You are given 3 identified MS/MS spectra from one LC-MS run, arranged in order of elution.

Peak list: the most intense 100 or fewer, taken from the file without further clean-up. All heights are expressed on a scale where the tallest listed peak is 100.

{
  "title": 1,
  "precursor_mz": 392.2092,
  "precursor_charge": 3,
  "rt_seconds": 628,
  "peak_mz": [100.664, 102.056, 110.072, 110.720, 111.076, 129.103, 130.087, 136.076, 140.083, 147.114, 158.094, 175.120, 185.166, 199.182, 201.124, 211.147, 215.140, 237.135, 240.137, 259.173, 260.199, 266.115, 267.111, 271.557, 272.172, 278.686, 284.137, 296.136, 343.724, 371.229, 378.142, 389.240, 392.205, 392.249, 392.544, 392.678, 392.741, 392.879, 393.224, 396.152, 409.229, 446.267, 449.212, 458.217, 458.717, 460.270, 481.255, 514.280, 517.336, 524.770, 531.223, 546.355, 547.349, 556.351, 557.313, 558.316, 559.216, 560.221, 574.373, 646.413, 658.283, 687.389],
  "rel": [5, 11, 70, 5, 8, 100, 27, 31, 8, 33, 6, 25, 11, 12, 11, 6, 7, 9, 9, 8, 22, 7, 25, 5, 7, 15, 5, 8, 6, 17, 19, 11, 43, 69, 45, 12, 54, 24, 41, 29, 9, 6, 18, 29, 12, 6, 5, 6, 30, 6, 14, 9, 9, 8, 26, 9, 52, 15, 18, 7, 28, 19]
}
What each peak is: 129.103 [y1-H2O]; 110.072 [Imm-H]; 559.216 [b4]; 147.114 [y1]; 136.076 [Imm-Y]; 517.336 [y4]; 458.217 [b7(2+)]; 396.152 [b3]; 658.283 [b5]; 130.087 [y1-NH3]; 267.111 [b2]; 260.199 [y2]; 378.142 [b3-H2O]; 449.212 [b7-H2O(2+)]; 371.229 [y3-H2O]; 560.221 [b4 13C]; 531.223 [a4]; 458.717 [b7(2+) 13C]; 102.056 [Imm-E]; 389.240 [y3]; 111.076 [Imm-H 13C]; 259.173 [y4(2+)]
Sequence: HEEYVKEIK 0.99

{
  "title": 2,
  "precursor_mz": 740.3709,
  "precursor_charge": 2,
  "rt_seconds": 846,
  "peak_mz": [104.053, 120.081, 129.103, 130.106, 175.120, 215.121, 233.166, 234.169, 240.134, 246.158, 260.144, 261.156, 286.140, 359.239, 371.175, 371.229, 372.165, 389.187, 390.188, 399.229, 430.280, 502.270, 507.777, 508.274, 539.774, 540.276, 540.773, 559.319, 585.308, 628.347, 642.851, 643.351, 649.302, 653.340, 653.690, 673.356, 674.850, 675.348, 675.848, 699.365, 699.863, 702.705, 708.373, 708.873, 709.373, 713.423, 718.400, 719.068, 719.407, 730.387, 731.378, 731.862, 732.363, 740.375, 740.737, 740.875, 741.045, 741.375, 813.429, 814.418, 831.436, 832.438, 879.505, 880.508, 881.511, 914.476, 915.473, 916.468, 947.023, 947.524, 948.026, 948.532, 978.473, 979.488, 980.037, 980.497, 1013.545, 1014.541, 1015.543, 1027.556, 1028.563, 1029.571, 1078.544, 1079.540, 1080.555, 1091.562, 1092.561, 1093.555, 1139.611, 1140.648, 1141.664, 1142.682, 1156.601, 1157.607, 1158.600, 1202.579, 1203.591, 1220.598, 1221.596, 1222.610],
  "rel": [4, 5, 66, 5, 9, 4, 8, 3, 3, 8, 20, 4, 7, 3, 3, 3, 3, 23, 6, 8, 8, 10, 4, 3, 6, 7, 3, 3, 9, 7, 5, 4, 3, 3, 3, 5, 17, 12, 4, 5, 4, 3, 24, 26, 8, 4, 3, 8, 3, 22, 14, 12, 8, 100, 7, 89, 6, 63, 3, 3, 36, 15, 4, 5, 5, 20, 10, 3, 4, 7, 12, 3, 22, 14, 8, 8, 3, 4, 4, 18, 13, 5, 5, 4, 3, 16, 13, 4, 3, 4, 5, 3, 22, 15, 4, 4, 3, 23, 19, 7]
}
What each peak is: 740.375 [precursor(2+)]; 740.875 [precursor(2+) 13C]; 741.375 [precursor(2+) 13C2]; 831.436 [y8]; 708.873 [precursor-CH4SO(2+) 13C]; 708.373 [precursor-CH4SO(2+)]; 389.187 [b3]; 1220.598 [y11]; 978.473 [y9]; 730.387 [y7]; 1156.601 [y11-CH4SO]; 260.144 [b2]; 914.476 [y9-CH4SO]; 1221.596 [y11 13C]; 1027.556 [y10-CH4SO]; 674.850 [y12(2+)]; 1091.562 [y10]; 832.438 [y8 13C]; 1157.607 [y11-CH4SO 13C]; 1092.561 [y10 13C]; 1028.563 [y10-CH4SO 13C]; 675.348 [y12(2+) 13C]; 731.862 [precursor-NH3(2+)]; 915.473 [y9-CH4SO 13C]; 502.270 [b4]; 175.120 [y1]; 585.308 [b5-CH4SO]; 732.363 [precursor-NH3(2+) 13C]; 709.373 [precursor-CH4SO(2+) 13C2]; 246.158 [y2]; 430.280 [y4]; 1222.610 [y11 13C2]; 390.188 [b3 13C]; 1029.571 [y10-CH4SO 13C2]; 642.851 [y12-CH4SO(2+)]; 675.848 [y12(2+) 13C2]; 643.351 [y12-CH4SO(2+) 13C]; 104.053 [Imm-M]; 1093.555 [y10 13C2]; 1202.579 [y11-H2O]; 371.175 [b3-H2O]; 649.302 [b5]; 814.418 [y8-NH3]; 813.429 [y8-H2O]; 372.165 [b3-NH3]; 559.319 [y5]; 1203.591 [y11-H2O 13C]; 371.229 [int KEL]; 359.239 [y3]
Sequence: MKELM[Oxidation]TGNEAIAR 0.99

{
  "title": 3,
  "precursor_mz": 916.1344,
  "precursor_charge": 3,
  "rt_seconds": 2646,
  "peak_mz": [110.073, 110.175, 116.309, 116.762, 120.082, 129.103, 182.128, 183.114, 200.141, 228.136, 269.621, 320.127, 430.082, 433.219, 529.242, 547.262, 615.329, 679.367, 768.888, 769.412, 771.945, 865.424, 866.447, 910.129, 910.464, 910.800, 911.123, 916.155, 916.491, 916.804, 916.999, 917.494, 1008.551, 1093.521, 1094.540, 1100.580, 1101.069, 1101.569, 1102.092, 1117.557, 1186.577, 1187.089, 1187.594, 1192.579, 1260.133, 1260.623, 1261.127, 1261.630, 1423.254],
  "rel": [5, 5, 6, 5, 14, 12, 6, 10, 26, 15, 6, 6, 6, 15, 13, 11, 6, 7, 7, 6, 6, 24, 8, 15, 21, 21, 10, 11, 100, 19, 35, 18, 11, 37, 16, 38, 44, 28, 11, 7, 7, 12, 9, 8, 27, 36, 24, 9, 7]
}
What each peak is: 1100.580 [y20(2+)]; 1093.521 [y9]; 1260.133 [y23(2+)]; 200.141 [a2]; 865.424 [y7]; 910.800 [precursor-H2O(3+) 13C2]; 910.464 [precursor-H2O(3+) 13C]; 910.129 [precursor-H2O(3+)]; 228.136 [b2]; 433.219 [y7(2+)]; 120.082 [Imm-F]; 529.242 [b5-H2O]; 1187.089 [y22(2+) 13C]; 547.262 [b5]; 1187.594 [y22(2+) 13C2]; 1192.579 [y10]; 1186.577 [y22(2+)]; 768.888 [b15-H2O(2+)]; 320.127 [int FGD]
Sequence: QVFGDPEGLRAVGLDVPMPGELMYR 0.90

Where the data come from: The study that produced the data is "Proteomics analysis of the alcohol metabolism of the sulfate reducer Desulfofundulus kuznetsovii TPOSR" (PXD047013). Source species: Desulfofundulus sp. TPOSR. Sample details: strain: TPOSR (DSM 110707); genome: GCF_011393055.1; material: cells; treatment: lactate (20 mM) as electron donor; time: mid-exponential phase. Peptides were produced with trypsin as the protease. Spectra were recorded on Orbitrap Exploris 480 using HCD fragmentation.